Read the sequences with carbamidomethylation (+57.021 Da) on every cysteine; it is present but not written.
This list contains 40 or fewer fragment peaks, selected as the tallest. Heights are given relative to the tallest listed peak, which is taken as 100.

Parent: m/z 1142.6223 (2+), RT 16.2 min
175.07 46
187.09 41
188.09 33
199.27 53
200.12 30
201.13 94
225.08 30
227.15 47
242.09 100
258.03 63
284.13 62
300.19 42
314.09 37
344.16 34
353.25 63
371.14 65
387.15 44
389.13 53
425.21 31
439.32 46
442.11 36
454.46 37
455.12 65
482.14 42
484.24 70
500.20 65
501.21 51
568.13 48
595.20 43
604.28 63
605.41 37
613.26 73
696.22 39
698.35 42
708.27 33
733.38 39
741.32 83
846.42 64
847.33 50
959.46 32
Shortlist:
1. ILGEAELQLQTELLENTTIR (very strong)
Formula: C99H170N26O35
Monoisotopic mass: 2283.2322 Da
Intensity explained: 29%
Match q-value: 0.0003
Precursor neutral mass: 2283.230 Da
Order not fixed by the main ion series: E4-A5, L7-E12, N16-T17, T18-I19
Annotation:
175.07 46 y1
187.09 41 unassigned
188.09 33 unassigned
199.27 53 unassigned
200.12 30 unassigned
201.13 94 unassigned
225.08 30 unassigned
227.15 47 b2
242.09 100 unassigned
258.03 63 unassigned
284.13 62 b3
300.19 42 unassigned
314.09 37 unassigned
344.16 34 unassigned
353.25 63 unassigned
371.14 65 unassigned
387.15 44 unassigned
389.13 53 y3
425.21 31 unassigned
439.32 46 unassigned
442.11 36 unassigned
454.46 37 unassigned
455.12 65 unassigned
482.14 42 unassigned
484.24 70 b5
500.20 65 unassigned
501.21 51 unassigned
568.13 48 unassigned
595.20 43 y10(2+) or b6-H2O
604.28 63 y5
605.41 37 unassigned
613.26 73 b6
696.22 39 unassigned
698.35 42 unassigned
708.27 33 unassigned
733.38 39 y6
741.32 83 unassigned
846.42 64 y7
847.33 50 unassigned
959.46 32 y8

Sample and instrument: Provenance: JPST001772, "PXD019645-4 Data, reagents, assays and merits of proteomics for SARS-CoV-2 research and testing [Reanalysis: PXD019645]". The protease here was trypsin. Run on Orbitrap Fusion Lumos. Fragments were measured at unit resolution, so match them within 0.5 m/z.